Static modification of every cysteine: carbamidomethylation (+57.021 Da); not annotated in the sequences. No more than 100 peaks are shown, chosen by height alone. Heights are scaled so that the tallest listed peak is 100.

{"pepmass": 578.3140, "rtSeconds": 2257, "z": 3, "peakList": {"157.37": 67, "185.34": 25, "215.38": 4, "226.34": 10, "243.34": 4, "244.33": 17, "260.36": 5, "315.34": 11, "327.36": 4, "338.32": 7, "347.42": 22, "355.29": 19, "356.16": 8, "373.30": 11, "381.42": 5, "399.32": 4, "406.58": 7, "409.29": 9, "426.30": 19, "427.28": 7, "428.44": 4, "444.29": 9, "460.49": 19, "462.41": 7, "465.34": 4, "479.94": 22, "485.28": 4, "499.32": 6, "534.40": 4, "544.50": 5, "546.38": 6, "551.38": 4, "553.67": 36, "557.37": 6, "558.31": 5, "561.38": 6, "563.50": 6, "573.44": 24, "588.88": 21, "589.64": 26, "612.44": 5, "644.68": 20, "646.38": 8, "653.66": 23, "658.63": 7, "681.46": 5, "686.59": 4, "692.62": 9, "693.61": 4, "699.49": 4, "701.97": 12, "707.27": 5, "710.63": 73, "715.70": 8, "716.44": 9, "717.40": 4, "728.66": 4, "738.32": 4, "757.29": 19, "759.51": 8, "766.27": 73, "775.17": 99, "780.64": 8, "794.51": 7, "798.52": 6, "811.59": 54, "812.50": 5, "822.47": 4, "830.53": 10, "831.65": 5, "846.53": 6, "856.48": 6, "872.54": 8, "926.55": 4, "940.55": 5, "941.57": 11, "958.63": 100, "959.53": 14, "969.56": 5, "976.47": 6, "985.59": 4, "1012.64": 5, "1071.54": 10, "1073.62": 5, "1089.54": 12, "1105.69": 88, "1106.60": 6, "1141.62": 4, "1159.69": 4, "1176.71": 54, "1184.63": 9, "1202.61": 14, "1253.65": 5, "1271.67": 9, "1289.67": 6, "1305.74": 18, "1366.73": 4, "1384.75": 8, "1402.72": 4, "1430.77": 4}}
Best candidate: AIENEAFFTHIISLK
Est. probability: 99%
PTMs: none; Chemical formula: C81H125N19O23; Monoisotopic mass: 1731.9196 Da; Precursor error: +0.3 ppm; Share of listed intensity explained: 49%; Precursor neutral mass: 1731.920 Da; Residues the ladder does not order: A1-I2, E3-N4, T9-H10, L14-K15
Fragment annotation: [(260.36, "y2+"), (347.42, "y3+"), (460.49, "y4+"), (479.94, "y8++"), (553.67, "y9++"), (557.37, "b5+"), (573.44, "y5+"), (588.88, "y10++"), (653.66, "y11++"), (710.63, "y12++ or y6+"), (775.17, "y13++"), (811.59, "y7+"), (812.50, "y7+ isotope"), (941.57, "y8-NH3+"), (958.63, "y8+"), (959.53, "y8+ isotope"), (1105.69, "y9+"), (1106.60, "y9+ isotope"), (1159.69, "y10-NH3+"), (1176.71, "y10+"), (1305.74, "y11+")]

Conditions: The digest was prepared with trypsin. Spectra were acquired on Orbitrap Fusion Lumos. Fragment m/z values are accurate only to about 0.5.